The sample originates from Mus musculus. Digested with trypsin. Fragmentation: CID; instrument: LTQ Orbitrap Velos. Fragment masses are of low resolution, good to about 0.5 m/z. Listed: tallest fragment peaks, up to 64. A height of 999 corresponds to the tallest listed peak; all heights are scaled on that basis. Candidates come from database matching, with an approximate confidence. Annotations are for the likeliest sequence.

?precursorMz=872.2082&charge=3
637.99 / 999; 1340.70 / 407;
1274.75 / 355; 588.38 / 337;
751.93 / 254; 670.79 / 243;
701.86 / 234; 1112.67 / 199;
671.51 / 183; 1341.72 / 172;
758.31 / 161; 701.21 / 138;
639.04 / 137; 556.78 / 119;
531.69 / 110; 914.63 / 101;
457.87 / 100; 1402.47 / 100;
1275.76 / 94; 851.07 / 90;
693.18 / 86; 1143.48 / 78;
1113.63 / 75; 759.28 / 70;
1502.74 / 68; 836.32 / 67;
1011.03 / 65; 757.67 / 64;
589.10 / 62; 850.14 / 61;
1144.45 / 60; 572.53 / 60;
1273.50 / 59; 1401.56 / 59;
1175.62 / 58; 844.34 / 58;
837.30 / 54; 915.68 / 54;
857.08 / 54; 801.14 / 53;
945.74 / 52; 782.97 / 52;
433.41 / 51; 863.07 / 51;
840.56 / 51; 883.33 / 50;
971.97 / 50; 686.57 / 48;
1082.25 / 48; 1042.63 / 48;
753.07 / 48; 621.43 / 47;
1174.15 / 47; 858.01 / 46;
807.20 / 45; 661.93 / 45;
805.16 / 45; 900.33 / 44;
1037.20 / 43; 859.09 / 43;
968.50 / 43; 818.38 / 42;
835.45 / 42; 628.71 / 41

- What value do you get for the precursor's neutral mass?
  The neutral mass is 2613.603 Da, from (m/z − 1.00728) × 3.

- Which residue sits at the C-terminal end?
  K, that is, lysine.

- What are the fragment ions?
  457.87 y_7^2, 531.69 b_6^2, 556.78 y_9^2, 588.38 b_7^2, 637.99 b_8^2, 670.79 y_11^2, 686.57 b_9^2, 751.93 b_10^2, 851.07 b_12^2, 914.63 y_7, 1112.67 y_9, 1113.63 y_9+i, 1175.62 b_7, 1274.75 b_8, 1275.76 b_8+i, 1340.70 y_11, 1341.72 y_11+i, 1502.74 b_10

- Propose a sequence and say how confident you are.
  [TMT6plex]-K[TMT6plex]GISAFLVPMPTPGLTLGK[TMT6plex], secure, 99%

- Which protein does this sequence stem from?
  Short-chain specific acyl-CoA dehydrogenase, mitochondrial (Acads, Q07417), residues 208 to 226.